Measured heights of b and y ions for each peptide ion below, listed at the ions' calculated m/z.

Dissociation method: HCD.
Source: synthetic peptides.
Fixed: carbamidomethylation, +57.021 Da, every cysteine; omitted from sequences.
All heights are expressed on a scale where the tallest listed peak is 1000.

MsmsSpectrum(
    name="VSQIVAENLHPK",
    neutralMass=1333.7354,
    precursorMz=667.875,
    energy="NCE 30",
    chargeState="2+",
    mzs=np.array([147.113, 187.108, 244.166, 315.166, 381.224, 428.250, 454.253, 510.795, 527.319, 574.825, 608.352, 618.341, 737.394, 808.431, 907.500, 954.525, 1020.584, 1091.584, 1148.642, 1235.674]),
    intensities=np.array([170, 60, 410, 460, 140, 350, 40, 50, 70, 50, 130, 100, 230, 850, 1000, 50, 370, 80, 60, 30]),
    ion=["y1", "b2", "y2", "b3", "y3", "b4", "y8 2+", "y9 2+", "b5", "y10 2+", "y5", "y11 2+", "y6", "y7", "y8", "b9", "y9", "b10", "y10", "y11"]
)

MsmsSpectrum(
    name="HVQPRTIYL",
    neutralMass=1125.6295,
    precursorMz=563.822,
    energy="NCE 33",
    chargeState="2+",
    mzs=np.array([132.102, 237.135, 295.165, 309.677, 360.201, 365.193, 416.743, 498.275, 665.398, 719.395, 762.451, 832.479, 890.509, 989.578, 995.542]),
    intensities=np.array([40, 620, 90, 20, 60, 70, 120, 110, 40, 20, 490, 80, 1000, 590, 30]),
    ion=["y1", "b2", "y2", "b5 2+", "b6 2+", "b3", "b7 2+", "b8 2+", "y5", "b6", "y6", "b7", "y7", "y8", "b8"]
)

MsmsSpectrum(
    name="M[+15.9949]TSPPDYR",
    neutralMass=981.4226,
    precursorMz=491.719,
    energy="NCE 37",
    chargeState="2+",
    mzs=np.array([175.119, 249.090, 275.635, 324.161, 336.122, 338.182, 453.209, 550.262, 647.315, 734.347, 835.394]),
    intensities=np.array([90, 300, 30, 230, 20, 1000, 60, 280, 390, 210, 50]),
    ion=["y1", "b2", "y4 2+", "y5 2+", "b3", "y2", "y3", "y4", "y5", "y6", "y7"]
)

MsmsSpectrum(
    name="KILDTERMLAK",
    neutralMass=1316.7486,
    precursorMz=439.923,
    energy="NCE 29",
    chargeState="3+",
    mzs=np.array([147.113, 218.150, 242.186, 309.691, 331.234, 424.737, 428.748, 462.274, 470.297, 482.250, 494.268, 538.792, 550.810, 586.329, 595.334, 618.376, 848.466, 963.493, 1076.577]),
    intensities=np.array([250, 110, 40, 20, 20, 280, 30, 20, 30, 160, 50, 1000, 80, 130, 820, 30, 70, 190, 50]),
    ion=["y1", "y2", "b2", "y5 2+", "y3", "y7 2+", "b7 2+", "y4", "b4", "y8 2+", "b8 2+", "y9 2+", "b9 2+", "b10 2+", "y10 2+", "y5", "y7", "y8", "y9"]
)

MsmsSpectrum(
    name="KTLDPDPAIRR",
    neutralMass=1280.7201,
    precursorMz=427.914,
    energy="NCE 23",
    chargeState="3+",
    mzs=np.array([230.150, 306.701, 412.741, 458.261, 470.254, 526.796, 577.320, 612.394, 670.341]),
    intensities=np.array([10, 1000, 420, 130, 40, 120, 310, 20, 310]),
    ion=["b2", "y5 2+", "y7 2+", "b4", "y8 2+", "y9 2+", "y10 2+", "y5", "b6"]
)

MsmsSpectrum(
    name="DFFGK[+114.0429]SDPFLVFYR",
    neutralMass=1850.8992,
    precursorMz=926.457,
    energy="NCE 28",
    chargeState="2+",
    mzs=np.array([175.119, 263.103, 338.182, 410.171, 467.193, 485.251, 584.319, 693.364, 697.403, 709.330, 721.875, 795.409, 796.362, 844.472, 868.943, 911.389, 941.524, 1056.551, 1143.583, 1155.510, 1268.595, 1367.663, 1385.721, 1442.743, 1514.731, 1589.811]),
    intensities=np.array([90, 210, 180, 80, 70, 820, 280, 160, 90, 250, 250, 440, 80, 30, 60, 240, 1000, 310, 930, 40, 110, 200, 70, 230, 40, 40]),
    ion=["y1", "b2", "y2", "b3", "b4", "y3", "y4", "y10 2+", "y5", "b5", "y11 2+", "y12 2+", "b6", "y6", "y13 2+", "b7", "y7", "y8", "y9", "b9", "b10", "b11", "y10", "y11", "b12", "y12"]
)

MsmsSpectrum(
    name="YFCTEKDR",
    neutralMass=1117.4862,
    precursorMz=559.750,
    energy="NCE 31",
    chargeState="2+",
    mzs=np.array([175.119, 290.146, 311.139, 404.685, 418.241, 471.170, 478.219, 547.283, 648.331, 808.362, 944.382, 955.430]),
    intensities=np.array([150, 50, 170, 440, 110, 60, 490, 120, 420, 1000, 30, 180]),
    ion=["y1", "y2", "b2", "y6 2+", "y3", "b3", "y7 2+", "y4", "y5", "y6", "b7", "y7"]
)

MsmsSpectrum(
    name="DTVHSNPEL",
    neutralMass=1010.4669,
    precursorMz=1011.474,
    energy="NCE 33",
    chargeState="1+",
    mzs=np.array([358.197, 453.209, 472.240, 540.241, 654.284, 696.331, 880.380]),
    intensities=np.array([230, 1000, 120, 660, 570, 400, 160]),
    ion=["y3", "b4", "y4", "b5", "b6", "y6", "b8"]
)

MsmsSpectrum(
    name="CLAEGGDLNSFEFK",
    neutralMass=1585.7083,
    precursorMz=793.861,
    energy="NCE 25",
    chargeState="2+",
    mzs=np.array([147.113, 274.122, 294.181, 345.159, 423.224, 474.202, 531.223, 570.292, 588.245, 621.786, 657.324, 703.272, 713.846, 771.367, 816.356, 884.451, 930.399, 999.478, 1017.431, 1056.500, 1113.521, 1164.499, 1242.564, 1293.542, 1313.601, 1426.685]),
    intensities=np.array([100, 900, 180, 850, 100, 390, 50, 80, 30, 20, 150, 60, 30, 150, 30, 130, 30, 90, 20, 220, 930, 20, 600, 30, 1000, 20]),
    ion=["y1", "b2", "y2", "b3", "y3", "b4", "b5", "y4", "b6", "y11 2+", "y5", "b7", "y13 2+", "y6", "b8", "y7", "b9", "y8", "b10", "y9", "y10", "b11", "y11", "b12", "y12", "y13"]
)

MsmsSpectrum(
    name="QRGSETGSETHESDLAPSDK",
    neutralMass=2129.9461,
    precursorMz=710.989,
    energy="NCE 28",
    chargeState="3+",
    mzs=np.array([446.225, 549.757, 585.760, 600.281, 630.346, 650.282, 751.311, 807.853, 832.405, 843.372, 932.407, 961.447]),
    intensities=np.array([1000, 500, 500, 500, 250, 750, 750, 500, 500, 1000, 250, 500]),
    ion=["y4", "y10 2+", "b11 2+", "y11 2+", "y6", "b12 2+", "b14 2+", "b15 2+", "y8", "b16 2+", "b9", "y9"]
)

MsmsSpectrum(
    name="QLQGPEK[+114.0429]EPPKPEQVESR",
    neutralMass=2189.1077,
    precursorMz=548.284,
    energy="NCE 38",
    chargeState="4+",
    mzs=np.array([175.119, 242.150, 262.151, 370.208, 389.544, 391.194, 422.712, 427.230, 486.759, 490.262, 513.271, 535.285, 583.812, 588.636, 607.643, 618.321, 648.333, 653.325, 747.363, 769.402, 833.923, 844.416, 882.450, 910.961, 972.511, 1069.564, 1166.616]),
    intensities=np.array([60, 60, 250, 30, 60, 130, 170, 10, 90, 120, 10, 150, 1000, 30, 10, 160, 20, 40, 110, 20, 10, 950, 10, 10, 90, 170, 70]),
    ion=["y1", "b2", "y2", "b3", "y10 3+", "y3", "y7 2+", "b4", "y8 2+", "y4", "y12 3+", "y9 2+", "y10 2+", "y14 3+", "y15 3+", "y5", "y11 2+", "b6", "y6", "y12 2+", "y13 2+", "y7", "y14 2+", "y15 2+", "y8", "y9", "y10"]
)

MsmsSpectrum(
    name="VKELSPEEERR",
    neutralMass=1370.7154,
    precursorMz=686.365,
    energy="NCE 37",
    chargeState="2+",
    mzs=np.array([175.119, 228.171, 331.220, 357.213, 408.204, 451.720, 460.263, 508.262, 557.329, 572.783, 589.305, 636.831, 815.401, 902.433, 1015.517, 1144.559, 1197.611]),
    intensities=np.array([1000, 390, 400, 570, 280, 240, 190, 610, 110, 290, 180, 620, 610, 400, 260, 310, 170]),
    ion=["y1", "b2", "y2", "b3", "y6 2+", "y7 2+", "y3", "y8 2+", "b5", "y9 2+", "y4", "y10 2+", "y6", "y7", "y8", "y9", "b10"]
)